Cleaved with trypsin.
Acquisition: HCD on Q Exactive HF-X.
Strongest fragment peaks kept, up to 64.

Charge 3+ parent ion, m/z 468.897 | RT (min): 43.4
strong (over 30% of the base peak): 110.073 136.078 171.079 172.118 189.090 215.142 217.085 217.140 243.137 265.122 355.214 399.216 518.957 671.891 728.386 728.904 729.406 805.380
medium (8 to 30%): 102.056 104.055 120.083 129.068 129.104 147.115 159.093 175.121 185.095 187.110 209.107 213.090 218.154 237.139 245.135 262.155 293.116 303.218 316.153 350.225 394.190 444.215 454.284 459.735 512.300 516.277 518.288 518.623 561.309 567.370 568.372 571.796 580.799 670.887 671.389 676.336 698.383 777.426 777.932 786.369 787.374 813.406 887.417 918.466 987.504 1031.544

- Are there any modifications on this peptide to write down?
  No, none to report.

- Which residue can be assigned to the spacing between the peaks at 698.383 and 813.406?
  Spacing 115.023 -> aspartate (D), residue mass 115.027.

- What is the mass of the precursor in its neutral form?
  The calculation (m/z − 1.00728) × 3 returns 1403.669 Da.

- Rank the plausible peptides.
  YEEAVDWIHSR - 99%

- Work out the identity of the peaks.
  102.056 immonium E, 110.073 immonium H, 136.078 immonium Y, 159.093 immonium W, 175.121 y1, 262.155 y2, 265.122 a2, 293.116 b2, 399.216 y3, 512.300 y4, 698.383 y5, 813.406 y6
Probably co-isolated: TDVPDFRPGDTVIVHAK (4+), giving 147.115 y1, 217.085 b2, 218.154 y2, 316.153 b3, 355.214 y3, 454.284 y4, 567.370 y5